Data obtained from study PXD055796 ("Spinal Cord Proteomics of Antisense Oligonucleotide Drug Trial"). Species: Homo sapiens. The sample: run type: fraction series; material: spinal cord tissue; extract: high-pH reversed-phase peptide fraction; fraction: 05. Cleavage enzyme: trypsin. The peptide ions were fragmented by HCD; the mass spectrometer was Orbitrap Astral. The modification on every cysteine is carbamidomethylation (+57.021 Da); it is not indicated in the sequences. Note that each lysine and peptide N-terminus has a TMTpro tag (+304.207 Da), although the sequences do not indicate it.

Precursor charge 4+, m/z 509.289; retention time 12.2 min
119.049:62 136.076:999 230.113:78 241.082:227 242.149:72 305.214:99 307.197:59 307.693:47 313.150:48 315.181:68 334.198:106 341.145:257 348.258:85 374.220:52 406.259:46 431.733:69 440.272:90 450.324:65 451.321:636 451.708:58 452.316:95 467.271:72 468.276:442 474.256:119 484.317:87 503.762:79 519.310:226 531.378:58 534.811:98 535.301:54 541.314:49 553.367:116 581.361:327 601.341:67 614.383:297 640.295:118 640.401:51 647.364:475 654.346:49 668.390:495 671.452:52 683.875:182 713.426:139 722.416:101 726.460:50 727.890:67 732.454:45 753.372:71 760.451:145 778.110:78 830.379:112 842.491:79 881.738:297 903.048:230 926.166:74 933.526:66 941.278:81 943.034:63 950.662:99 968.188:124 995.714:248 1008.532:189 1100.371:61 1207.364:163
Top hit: YISPDQLADLYK
Estimated confidence: high, 99%
PTMs: only the fixed ones; Molecular formula: C82[13C]14H150N16[15N]4O27; Intensity explained: 47%; Measured neutral mass: 2033.127 Da; Order not fixed by the main ion series: P4-Q6, L7-A8, D9-L10
Labelled peaks: {"y1": 451.321, "y2": 614.383, "y2(2+)": 307.693, "y4": 842.491, "y9(2+)": 683.875, "b1": 468.276, "b2": 581.361, "b3": 668.390, "b6": 1008.532, "a2": 553.367, "a3": 640.401, "int(QL)": 242.149, "int(PDQ)": 341.145, "int(PDQLAD)": 640.295, "immonium Y": 136.076, "intact tag": 305.214}